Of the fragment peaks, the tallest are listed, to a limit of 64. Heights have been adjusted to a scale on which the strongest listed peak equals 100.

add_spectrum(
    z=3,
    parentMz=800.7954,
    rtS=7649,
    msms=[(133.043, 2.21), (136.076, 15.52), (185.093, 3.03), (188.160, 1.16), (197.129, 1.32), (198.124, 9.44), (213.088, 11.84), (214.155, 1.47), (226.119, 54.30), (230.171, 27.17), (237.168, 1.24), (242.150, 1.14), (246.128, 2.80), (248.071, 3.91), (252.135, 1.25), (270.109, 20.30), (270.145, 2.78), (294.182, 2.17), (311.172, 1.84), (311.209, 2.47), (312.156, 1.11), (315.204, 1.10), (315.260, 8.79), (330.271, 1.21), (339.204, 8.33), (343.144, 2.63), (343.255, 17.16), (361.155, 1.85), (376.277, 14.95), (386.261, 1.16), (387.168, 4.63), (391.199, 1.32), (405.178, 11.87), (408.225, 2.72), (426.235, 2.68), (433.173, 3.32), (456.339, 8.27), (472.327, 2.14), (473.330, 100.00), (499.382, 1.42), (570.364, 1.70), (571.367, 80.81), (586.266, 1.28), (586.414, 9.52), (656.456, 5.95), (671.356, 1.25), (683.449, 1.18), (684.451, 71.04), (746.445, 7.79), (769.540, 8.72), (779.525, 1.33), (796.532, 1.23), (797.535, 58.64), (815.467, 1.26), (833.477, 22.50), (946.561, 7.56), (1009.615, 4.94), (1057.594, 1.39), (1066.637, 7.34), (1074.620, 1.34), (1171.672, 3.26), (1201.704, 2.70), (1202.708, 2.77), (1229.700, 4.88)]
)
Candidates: {"[+229.1629]-IIDLIPDGYPQISC[+57.0215]LPK[+229.1629]": "99%"}
Formula: C105[13C]8H184N22[15N]2O30S; Theoretical neutral mass: 2399.3540 Da; Mass error: +4.3 ppm; Bond coverage: 15 of 16; Source protein: Sodium/potassium-transporting ATPase subunit beta-3 (Atp1b3, P97370); Position in protein: 178-194; Precursor neutral mass: 2399.364 Da; Stretches of unproven order: P6-D7
Assigned peaks: 133.043 immonium C(cam) | 136.076 immonium Y | 185.093 PD-CO internal | 198.124 PQ-CO internal | 213.088 PD internal | 214.155 QI-CO internal | 226.119 PQ internal | 230.171 tag ion | 237.168 y2++ | 242.150 QI internal | 248.071 SC[+57.0215] internal | 270.109 PDG internal | 315.260 a1 | 339.204 PQI internal | 343.144 ISC[+57.0215]-H2O internal | 343.255 b1 | 361.155 ISC[+57.0215] internal | 376.277 y1 | 426.235 PQIS internal | 433.173 PDGY internal | 456.339 b2 | 473.330 y2 | 571.367 b3 | 586.266 PQISC[+57.0215] internal | 586.414 y3 | 656.456 a4 | 684.451 b4 | 746.445 y4 | 769.540 a5 | 779.525 b5-H2O | 797.535 b5 | 815.467 y5-H2O | 833.477 y5 | 946.561 y6 | 1009.615 b7 | 1057.594 y7-NH3 | 1066.637 b8 | 1074.620 y7 | 1171.672 y8 | 1201.704 a9 | 1202.708 a9 M+1 | 1229.700 b9

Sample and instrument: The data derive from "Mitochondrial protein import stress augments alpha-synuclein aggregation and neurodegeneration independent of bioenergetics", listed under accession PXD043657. Species of origin: Mus musculus. Recorded for this sample: material: spinal cord, Triton X-100 insoluble fraction; extract: 0.5% Triton X-100 insoluble fraction. Protein digestion was performed with trypsin. For these measurements the instrument was Orbitrap Fusion Lumos.